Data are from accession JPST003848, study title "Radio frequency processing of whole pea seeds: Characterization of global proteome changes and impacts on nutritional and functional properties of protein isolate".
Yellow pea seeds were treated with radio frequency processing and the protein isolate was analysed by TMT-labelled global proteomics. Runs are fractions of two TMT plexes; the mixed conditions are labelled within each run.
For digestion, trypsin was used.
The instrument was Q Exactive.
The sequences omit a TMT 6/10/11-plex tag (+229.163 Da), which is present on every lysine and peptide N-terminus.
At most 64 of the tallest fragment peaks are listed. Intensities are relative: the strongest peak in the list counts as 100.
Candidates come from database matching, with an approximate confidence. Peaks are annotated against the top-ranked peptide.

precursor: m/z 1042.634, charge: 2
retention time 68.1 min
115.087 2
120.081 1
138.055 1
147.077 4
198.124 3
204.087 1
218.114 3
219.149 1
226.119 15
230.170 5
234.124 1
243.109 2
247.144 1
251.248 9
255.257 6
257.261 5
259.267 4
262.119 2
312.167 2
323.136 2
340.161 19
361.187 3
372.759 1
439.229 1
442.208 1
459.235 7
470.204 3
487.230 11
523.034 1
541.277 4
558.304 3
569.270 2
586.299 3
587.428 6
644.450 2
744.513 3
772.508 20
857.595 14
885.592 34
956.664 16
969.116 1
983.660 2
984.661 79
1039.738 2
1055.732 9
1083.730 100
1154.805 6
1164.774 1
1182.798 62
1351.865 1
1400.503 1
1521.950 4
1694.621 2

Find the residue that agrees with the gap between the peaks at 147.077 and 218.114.
gap=71.037; residue=alanine (A); residue mass=71.037

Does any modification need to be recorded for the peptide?
Nope.

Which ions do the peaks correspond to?
y1 +Q (147.077) | y2 +A (218.114) | b1 +K (587.428) | b2 +G (644.450) | b3 +Q (772.508) | b4 +L (885.592) | b5 +V (984.661) | b6 +V (1083.730) | b7 +V (1182.798) | b10 +PQN (1521.950) | a3 (744.513) | a4 (857.595) | a5 (956.664) | a6 (1055.732) | a7 (1154.805) | internal PQ-CO (198.124) | internal FV-CO (219.149) | internal PQ (226.119) | internal NF-CO (234.124) | internal QN (243.109) | internal FV (247.144) | internal NF (262.119) | internal PQN (340.161) | internal NFV (361.187) | internal VPQN (439.229) | internal PQNF (487.230) | internal PQNFV (586.299) | Imm-F (120.081) | tag ion (230.170)

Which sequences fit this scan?
KGQLVVVPQNFVVAQ
Certainty: very high
Alternatives: none

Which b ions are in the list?
b1, b2, b3, b4, b5, b6, b7 and b10.

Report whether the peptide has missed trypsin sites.
The peptide has 1, after K1.